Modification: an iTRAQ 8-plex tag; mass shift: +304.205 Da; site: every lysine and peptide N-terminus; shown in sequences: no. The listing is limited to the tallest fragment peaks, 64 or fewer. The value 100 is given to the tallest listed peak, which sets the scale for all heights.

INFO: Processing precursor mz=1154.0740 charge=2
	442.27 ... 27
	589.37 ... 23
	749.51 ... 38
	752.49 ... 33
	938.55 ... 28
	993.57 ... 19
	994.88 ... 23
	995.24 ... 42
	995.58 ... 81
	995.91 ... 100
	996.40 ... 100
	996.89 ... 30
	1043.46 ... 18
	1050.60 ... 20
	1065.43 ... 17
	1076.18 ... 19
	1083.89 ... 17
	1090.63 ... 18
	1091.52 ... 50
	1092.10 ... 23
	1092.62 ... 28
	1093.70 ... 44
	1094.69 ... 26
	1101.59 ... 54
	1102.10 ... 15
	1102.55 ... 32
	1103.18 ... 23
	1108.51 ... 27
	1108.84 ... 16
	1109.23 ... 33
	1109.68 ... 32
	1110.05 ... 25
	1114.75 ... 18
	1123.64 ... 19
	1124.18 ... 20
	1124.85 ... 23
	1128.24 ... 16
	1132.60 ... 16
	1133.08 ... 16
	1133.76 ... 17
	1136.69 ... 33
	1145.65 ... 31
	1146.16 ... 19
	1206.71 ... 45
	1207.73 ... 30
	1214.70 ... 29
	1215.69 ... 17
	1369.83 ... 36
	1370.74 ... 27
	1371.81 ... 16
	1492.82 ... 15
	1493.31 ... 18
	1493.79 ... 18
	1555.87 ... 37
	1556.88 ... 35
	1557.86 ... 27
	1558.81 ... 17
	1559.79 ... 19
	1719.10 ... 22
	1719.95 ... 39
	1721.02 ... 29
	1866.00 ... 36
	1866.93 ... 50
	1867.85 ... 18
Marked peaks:
m/z 749.51: y6
m/z 1093.70: y9 +TNE
m/z 1206.71: y10 +L
m/z 1369.83: y11 +Y
m/z 1555.87: y12 +W
m/z 1866.00: y14 +FY
m/z 442.27: b1 +H
m/z 589.37: b2 +F
m/z 752.49: b3 +Y
m/z 938.55: b4 +W
m/z 1101.59: b5 +Y
m/z 1214.70: b6 +L
m/z 1094.69: y9 isotope
m/z 1207.73: y10 isotope
m/z 1215.69: b6 isotope
m/z 1370.74: y11 isotope
m/z 1556.88: y12 isotope
m/z 1866.93: y14 isotope
Candidates, best first: {"HFYWYLTNEGIQYLR": "secure"}
PTMs: only the fixed ones
Formula: C104[13C]7H155N26[15N]O27
Theoretical neutral mass: 2306.1791 Da
Intensity explained: 33%
Bonds covered: 7 of 14
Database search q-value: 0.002
Stretches of unproven order: T7-E9, G10-R15

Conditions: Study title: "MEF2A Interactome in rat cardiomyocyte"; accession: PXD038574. The material is from Rattus norvegicus. Recorded for this sample: strain: Sprague Dawley; material: primary neonatal cardiomyocytes; treatment: anti-Flag immunoprecipitation; medium: DMEM/F12 with 10% fetal bovine serum; mixed conditions: 3 Flag-MEF2A transfected and 3 non-transfected control IPs. The digesting enzyme was trypsin. MS instrument: Orbitrap Fusion | fragmentation: CID. The fragment scans are low resolution (about ±0.5 m/z).